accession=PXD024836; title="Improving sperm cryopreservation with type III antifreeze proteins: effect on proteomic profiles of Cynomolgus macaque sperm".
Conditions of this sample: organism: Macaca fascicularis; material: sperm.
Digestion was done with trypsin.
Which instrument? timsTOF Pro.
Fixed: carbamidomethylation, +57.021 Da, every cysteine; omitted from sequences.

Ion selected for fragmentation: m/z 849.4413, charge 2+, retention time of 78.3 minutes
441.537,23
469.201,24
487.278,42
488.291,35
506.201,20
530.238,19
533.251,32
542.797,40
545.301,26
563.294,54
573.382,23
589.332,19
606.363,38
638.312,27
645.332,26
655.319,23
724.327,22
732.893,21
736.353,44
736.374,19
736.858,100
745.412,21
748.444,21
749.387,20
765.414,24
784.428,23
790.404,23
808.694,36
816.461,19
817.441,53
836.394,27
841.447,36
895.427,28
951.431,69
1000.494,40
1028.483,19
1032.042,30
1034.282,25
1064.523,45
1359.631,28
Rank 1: ILLM[Oxidation]FLDICSELSK (probable, 90%)
Modifications: oxidation on M4 | Formula: C76H128N16O23S2 | Calculated monoisotopic mass: 1696.8780 Da | Mass error: -5.8 ppm | Cleavages seen: 4 of 13 | Precursor neutral mass: 1696.868 Da | Order taken from the database: L3-F5, D7-C9, S10-K14
Peak annotations:
545.301  y5-H2O
563.294  y5
736.353  y12++
951.431  y8
1064.523  y9